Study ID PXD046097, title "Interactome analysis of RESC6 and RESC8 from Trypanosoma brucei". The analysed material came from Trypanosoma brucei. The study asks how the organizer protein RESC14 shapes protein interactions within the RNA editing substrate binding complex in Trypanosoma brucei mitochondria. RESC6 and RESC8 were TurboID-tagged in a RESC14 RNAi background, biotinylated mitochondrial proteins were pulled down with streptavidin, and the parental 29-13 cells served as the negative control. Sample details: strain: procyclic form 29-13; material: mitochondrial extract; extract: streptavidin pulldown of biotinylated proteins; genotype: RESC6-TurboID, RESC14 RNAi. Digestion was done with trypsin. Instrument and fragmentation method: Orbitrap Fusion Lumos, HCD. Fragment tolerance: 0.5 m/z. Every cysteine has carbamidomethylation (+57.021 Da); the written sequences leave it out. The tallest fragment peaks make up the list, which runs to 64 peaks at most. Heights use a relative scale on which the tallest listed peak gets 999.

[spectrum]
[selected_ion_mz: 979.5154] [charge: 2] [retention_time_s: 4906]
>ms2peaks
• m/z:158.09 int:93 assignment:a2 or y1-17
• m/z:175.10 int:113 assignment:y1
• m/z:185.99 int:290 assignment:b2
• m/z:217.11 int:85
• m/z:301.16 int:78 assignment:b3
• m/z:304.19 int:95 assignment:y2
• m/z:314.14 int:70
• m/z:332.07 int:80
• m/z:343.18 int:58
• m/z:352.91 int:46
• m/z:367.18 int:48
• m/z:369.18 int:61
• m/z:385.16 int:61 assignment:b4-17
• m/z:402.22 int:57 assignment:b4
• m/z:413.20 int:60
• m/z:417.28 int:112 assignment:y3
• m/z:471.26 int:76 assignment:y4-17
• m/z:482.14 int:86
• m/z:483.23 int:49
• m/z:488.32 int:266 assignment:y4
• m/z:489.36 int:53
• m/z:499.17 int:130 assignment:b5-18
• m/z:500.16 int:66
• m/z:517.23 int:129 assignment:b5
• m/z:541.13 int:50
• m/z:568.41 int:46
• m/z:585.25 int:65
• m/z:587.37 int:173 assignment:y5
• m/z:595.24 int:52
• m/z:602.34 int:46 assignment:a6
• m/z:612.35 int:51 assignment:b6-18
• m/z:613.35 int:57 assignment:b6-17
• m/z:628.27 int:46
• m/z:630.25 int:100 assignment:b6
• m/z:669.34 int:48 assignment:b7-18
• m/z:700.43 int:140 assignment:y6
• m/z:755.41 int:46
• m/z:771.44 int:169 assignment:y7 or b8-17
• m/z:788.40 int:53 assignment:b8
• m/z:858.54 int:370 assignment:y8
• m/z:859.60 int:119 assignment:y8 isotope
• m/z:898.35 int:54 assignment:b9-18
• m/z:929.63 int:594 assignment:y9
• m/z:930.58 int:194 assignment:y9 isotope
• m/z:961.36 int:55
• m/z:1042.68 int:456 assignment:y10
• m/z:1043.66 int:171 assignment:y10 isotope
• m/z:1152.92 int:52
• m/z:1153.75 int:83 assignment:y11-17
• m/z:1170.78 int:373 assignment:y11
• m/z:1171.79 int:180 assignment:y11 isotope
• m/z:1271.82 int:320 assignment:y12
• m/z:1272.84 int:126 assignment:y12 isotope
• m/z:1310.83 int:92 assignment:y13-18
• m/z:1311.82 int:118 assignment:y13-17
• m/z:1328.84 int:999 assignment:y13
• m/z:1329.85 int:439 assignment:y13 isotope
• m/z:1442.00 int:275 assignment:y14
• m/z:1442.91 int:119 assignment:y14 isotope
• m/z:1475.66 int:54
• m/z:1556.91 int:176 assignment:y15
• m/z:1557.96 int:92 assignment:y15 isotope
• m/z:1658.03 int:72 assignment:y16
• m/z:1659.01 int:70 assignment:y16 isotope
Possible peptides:
1) NADTDLGTQLASALVALER (99%)
Chemical formula: C82H140N24O31
Precursor error: +2.4 ppm
Intensity explained: 86%
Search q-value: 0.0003
From protein: NUP-1 protein, putative (28H13.465, Q586V1)
Organism: Trypanosoma brucei
Observed mass: 1957.016 Da